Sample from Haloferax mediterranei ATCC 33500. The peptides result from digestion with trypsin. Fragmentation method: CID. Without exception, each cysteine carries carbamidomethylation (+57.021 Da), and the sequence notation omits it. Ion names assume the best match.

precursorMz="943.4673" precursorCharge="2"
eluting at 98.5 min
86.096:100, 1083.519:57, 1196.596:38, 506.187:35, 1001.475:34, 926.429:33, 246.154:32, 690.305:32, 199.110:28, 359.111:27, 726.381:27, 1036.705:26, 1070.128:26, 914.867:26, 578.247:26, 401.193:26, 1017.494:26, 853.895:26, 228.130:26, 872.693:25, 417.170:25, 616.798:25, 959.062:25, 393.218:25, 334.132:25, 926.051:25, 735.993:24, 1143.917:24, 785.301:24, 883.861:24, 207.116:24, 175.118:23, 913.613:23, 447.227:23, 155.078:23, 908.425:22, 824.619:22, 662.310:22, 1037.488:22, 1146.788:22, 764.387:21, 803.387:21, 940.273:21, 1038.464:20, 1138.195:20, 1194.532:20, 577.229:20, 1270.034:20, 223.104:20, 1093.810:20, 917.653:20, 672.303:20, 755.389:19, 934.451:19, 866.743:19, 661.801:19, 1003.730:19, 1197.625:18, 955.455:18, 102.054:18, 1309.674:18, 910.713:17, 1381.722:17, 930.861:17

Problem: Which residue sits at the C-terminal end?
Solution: That is arginine (R).

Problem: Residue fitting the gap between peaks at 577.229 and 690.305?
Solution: Delta = 113.076; match: leucine or isoleucine (L/I) (residue mass 113.084).

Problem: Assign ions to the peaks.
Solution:
- Imm-L/I, 86.096
- y9, 1083.519
- y10, 1196.596
- b5, 506.187
- y2, 246.154
- b7, 690.305
- b4, 359.111
- y6, 726.381
- y3, 393.218
- y1, 175.118
- a7, 662.310
- y13^2+, 764.387
- b8, 803.387
- b6, 577.229
- b7-H2O, 672.303
- y13-H2O^2+, 755.389
- precursor-H2O^2+, 934.451
- y8, 955.455
- y11, 1309.674

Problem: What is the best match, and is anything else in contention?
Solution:
* GDADFALIQNDVAYFAR	0.99

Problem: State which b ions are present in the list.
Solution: b4, b5, b6, b7 and b8.

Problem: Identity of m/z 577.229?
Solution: m/z: 577.229 | Ion: b6 | Description: the first 6 residues (GDADFA), charge 1+